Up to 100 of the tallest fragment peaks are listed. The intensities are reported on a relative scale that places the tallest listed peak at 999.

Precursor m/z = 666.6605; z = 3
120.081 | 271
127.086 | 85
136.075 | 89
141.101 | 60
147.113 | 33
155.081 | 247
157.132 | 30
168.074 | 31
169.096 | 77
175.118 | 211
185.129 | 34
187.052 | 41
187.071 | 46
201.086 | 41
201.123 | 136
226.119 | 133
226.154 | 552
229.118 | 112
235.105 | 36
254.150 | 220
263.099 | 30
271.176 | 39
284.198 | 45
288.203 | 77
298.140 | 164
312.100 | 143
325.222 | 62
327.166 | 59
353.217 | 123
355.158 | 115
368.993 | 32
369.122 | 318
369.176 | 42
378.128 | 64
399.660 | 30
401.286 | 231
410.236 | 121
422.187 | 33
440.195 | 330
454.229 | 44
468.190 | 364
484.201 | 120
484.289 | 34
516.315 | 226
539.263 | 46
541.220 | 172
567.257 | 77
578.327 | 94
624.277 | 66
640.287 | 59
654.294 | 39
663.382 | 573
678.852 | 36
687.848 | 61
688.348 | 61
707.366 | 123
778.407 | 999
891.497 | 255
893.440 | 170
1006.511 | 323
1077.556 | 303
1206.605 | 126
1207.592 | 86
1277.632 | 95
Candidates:
1. C[+39.9949]APGVVGPAEADIDFDIIR [0.70]
Neutral mass: 1996.960 Da
Ion assignments: 120.081 -> immonium F | 127.086 -> int(PG-CO) | 141.101 -> int(AP-CO) | 155.081 -> int(PG) | 169.096 -> int(AP) | 175.118 -> y(1)+ | 187.052 -> a(2)+ | 187.071 -> int(AD) | 201.086 -> int(AE) | 201.123 -> int(DI-CO) | 226.119 -> int(APG) | 229.118 -> int(DI) | 254.150 -> int(PGV) | 271.176 -> y(2)-NH3+ | 288.203 -> y(2)+ | 298.140 -> int(PAE) | 312.100 -> b(3)+ | 353.217 -> int(PGVV) | 355.158 -> int(GPAE) | 369.122 -> b(4)+ | 369.176 -> int(PAEA) | 378.128 -> int(DFD) | 401.286 -> y(3)+ | 410.236 -> int(PGVVG) | 440.195 -> a(5)+ | 468.190 -> b(5)+ | 484.201 -> int(PAEAD) | 516.315 -> y(4)+ | 539.263 -> a(6)+ | 567.257 -> b(6)+ | 624.277 -> b(7)+ | 663.382 -> y(5)+ | 687.848 -> y(12)++ | 688.348 -> y(12)++ isotope | 778.407 -> y(6)+ | 891.497 -> y(7)+ | 1006.511 -> y(8)+ | 1077.556 -> y(9)+ | 1206.605 -> y(10)+ | 1277.632 -> y(11)+

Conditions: Origin (species): Homo sapiens. The sample: material: L-PRF conditioned medium; extract: conditioned medium, 3 kDa ultrafiltration. Proteins were proteolysed with trypsin. Fragmentation: HCD; instrument: LTQ Orbitrap Elite.